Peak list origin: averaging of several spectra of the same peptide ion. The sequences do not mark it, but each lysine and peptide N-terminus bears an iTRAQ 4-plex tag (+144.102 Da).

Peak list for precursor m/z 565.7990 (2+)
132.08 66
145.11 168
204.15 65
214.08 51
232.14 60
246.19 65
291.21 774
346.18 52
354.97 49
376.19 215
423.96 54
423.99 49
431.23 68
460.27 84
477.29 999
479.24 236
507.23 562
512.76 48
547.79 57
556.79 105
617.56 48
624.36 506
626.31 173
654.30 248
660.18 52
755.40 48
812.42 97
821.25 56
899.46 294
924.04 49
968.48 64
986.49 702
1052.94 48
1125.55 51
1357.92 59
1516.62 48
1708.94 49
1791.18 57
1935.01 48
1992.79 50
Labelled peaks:
- 291.21: y1 +K
- 477.29: y2 +W
- 624.36: y3 +F
- 755.40: y4 +M
- 812.42: y5 +G
- 899.46: y6 +S
- 232.14: b1 +S
- 376.19: b3 +SG
- 507.23: b4 +M
- 654.30: b5 +F
- 460.27: y2-NH3
- 204.15: a1
- 479.24: a4
- 626.31: a5
- 556.79: prec-H2O²⁺
- 145.11: tag ion
Peptide: SSGMFWK
Match probability: 99%
Alternative assignments: -
Modifications: only the fixed ones | Elemental formula: C47[13C]6H79N11[15N]2O12S | Matched intensity: 70%

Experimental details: The sample was taken from Plasmodium falciparum. Ion dissociation was performed by HCD.